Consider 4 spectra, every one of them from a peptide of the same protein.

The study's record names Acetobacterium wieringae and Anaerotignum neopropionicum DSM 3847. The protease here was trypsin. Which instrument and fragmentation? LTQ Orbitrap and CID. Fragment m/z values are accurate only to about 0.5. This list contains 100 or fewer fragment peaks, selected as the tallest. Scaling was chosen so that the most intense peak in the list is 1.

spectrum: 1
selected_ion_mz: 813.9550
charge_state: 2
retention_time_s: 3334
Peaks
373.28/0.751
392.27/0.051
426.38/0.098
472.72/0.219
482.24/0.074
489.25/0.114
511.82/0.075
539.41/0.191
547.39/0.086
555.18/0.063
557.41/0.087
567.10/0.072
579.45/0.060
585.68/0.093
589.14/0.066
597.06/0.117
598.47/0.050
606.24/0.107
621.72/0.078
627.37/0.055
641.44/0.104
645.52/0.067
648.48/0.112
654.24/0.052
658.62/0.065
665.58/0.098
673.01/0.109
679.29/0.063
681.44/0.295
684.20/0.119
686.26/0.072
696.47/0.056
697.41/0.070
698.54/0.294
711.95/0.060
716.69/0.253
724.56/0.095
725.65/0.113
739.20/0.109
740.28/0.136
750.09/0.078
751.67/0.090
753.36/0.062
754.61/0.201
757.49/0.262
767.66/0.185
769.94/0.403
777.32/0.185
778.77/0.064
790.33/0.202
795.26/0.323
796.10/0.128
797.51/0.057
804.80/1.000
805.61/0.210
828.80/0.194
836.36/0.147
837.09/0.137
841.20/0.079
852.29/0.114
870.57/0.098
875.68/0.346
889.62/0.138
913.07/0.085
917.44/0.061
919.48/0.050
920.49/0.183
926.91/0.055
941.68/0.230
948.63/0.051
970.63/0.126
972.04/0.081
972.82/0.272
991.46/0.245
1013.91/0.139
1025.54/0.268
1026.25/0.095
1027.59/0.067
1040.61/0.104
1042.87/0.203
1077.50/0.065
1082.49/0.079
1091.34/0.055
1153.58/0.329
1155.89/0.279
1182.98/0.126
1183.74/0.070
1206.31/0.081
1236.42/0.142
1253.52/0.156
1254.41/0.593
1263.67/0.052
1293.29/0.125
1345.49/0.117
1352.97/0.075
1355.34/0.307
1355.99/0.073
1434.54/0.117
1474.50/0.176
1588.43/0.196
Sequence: TPC[Carbamidomethyl]LLTAIAELATPR
Est. probability: 90%
Peak labels: 373.28 -> y3; 557.41 -> y5; 1042.87 -> y10; 1155.89 -> y11; 1355.99 -> b13; 426.38 -> y4-H2O; 539.41 -> y5-H2O; 658.62 -> a6; 757.49 -> y7 or b7; 870.57 -> y8 or b8; 941.68 -> y9 or b9; 804.80 -> p-H2O^2

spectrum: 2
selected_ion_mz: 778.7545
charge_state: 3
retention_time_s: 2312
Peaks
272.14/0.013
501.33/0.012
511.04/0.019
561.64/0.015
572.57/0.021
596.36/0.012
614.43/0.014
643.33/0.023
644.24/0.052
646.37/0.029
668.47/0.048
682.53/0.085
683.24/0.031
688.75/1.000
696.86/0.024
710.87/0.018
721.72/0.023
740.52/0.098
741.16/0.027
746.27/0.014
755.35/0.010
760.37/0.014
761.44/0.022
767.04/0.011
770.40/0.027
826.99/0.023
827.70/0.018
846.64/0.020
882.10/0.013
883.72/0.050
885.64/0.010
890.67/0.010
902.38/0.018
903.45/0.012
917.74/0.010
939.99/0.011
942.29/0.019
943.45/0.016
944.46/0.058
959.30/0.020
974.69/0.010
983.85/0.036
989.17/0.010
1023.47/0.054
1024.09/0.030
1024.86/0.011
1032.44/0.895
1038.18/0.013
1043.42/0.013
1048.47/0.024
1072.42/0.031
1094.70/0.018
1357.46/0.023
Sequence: DGVPSIINHDDKTGIEAALQLK
Est. probability: 99%
Peak labels: 572.57 -> y5; 643.33 -> y6; 770.40 -> y14^2; 826.99 -> y15^2; 883.72 -> y16^2; 983.85 -> y18^2; 1032.44 -> y19^2; 688.75 -> y19^3; 721.72 -> y20^3; 740.52 -> y21^3; 682.53 -> b7; 1048.47 -> b10; 646.37 -> b12^2; 696.86 -> b13^2

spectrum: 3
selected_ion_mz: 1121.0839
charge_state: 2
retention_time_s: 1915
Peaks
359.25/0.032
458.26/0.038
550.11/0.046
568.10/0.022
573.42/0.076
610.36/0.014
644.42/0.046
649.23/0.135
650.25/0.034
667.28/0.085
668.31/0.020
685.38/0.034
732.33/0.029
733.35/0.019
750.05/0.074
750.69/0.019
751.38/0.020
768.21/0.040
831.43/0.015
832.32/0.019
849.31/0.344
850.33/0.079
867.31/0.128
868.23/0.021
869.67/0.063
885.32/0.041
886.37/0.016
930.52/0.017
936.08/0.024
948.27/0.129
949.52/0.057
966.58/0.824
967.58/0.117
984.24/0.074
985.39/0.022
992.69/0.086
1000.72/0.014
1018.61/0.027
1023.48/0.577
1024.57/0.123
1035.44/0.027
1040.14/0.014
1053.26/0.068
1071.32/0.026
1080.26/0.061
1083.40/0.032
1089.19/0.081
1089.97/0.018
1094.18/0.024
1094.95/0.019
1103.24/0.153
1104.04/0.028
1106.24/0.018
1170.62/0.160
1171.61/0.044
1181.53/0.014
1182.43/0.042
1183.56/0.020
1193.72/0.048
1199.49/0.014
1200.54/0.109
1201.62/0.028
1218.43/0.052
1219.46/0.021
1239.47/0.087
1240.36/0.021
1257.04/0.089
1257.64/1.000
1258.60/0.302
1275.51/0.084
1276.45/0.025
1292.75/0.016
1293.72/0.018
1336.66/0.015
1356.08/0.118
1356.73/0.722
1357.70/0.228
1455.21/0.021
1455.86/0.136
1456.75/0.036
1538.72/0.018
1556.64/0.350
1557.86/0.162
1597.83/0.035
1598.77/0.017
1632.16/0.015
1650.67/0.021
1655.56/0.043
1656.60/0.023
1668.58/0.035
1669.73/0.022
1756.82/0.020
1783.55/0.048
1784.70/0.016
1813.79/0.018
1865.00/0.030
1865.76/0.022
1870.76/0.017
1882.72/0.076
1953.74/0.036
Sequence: EQLGGTVTVVSM[Oxidation]GPPQADVALR
Est. probability: 99%
Peak labels: 359.25 -> y3; 458.26 -> y4; 573.42 -> y5; 644.42 -> y6; 869.67 -> y8; 966.58 -> y9; 1023.48 -> y10; 1170.62 -> y11; 1257.64 -> y12; 1356.73 -> y13; 1455.86 -> y14; 1556.64 -> y15; 1756.82 -> y17; 936.08 -> y19^2; 992.69 -> y20^2; 685.38 -> b7; 885.32 -> b9; 1218.43 -> b12; 1275.51 -> b13; 1597.83 -> b16; 667.28 -> b7-H2O; 867.31 -> b9-H2O; 1200.54 -> b12-H2O; 1865.00 -> b19-H2O; 868.23 -> b9-H2O M+1; 886.37 -> b9 M+1; 1024.57 -> y10 M+1; 1171.61 -> y11 M+1; 1219.46 -> b12 M+1; 1258.60 -> y12 M+1; 1276.45 -> b13 M+1; 1357.70 -> y13 M+1; 1456.75 -> y14 M+1; 1598.77 -> b16 M+1

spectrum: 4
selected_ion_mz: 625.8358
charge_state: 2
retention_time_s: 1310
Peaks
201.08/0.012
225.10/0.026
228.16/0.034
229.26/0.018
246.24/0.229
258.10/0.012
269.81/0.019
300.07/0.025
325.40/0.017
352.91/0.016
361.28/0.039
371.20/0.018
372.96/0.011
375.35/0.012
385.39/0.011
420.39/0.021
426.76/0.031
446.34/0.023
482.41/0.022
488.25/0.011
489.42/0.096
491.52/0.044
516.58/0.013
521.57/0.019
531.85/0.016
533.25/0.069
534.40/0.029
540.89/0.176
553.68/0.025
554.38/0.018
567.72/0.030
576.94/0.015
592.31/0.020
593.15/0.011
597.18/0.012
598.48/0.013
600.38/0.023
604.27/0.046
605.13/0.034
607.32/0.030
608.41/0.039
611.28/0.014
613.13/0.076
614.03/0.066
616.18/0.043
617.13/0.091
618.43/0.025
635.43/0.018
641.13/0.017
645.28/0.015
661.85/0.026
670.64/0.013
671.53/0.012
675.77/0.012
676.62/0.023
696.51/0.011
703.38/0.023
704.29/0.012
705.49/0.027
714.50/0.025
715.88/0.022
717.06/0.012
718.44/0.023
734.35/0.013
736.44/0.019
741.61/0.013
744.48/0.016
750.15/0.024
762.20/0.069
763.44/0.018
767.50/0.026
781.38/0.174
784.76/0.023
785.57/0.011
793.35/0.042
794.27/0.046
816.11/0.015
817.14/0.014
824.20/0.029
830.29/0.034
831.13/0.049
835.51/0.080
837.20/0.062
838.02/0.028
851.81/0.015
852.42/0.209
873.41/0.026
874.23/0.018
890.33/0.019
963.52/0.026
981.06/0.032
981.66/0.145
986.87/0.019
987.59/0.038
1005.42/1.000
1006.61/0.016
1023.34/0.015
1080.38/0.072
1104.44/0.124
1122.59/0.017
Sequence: GIVEAYEKDVK
Est. probability: 99%
Peak labels: 246.24 -> y2; 361.28 -> y3; 489.42 -> y4; 618.43 -> y5; 781.38 -> y6; 852.42 -> y7; 426.76 -> y7^2; 981.66 -> y8; 540.89 -> y9^2; 762.20 -> b7; 1005.42 -> b9; 1104.44 -> b10; 228.16 -> y2-H2O; 600.38 -> y5-H2O; 835.51 -> y7-NH3; 963.52 -> y8-H2O; 873.41 -> b8-NH3; 987.59 -> b9-H2O; 617.13 -> p-H2O^2; 874.23 -> b8-NH3 M+1; 1006.61 -> b9 M+1

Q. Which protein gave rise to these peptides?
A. Electron transfer flavoprotein small subunit (acrB_2, A0A136WBL4, Anaerotignum neopropionicum).

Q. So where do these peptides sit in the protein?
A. DGVPSIINHDDKTGIEAALQLK (28-49), EQLGGTVTVVSMGPPQADVALR (50-71), TPCLLTAIAELATPR (171-185), GIVEAYEKDVK (191-201).

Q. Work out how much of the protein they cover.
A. They cover 70 of 263 residues (27%).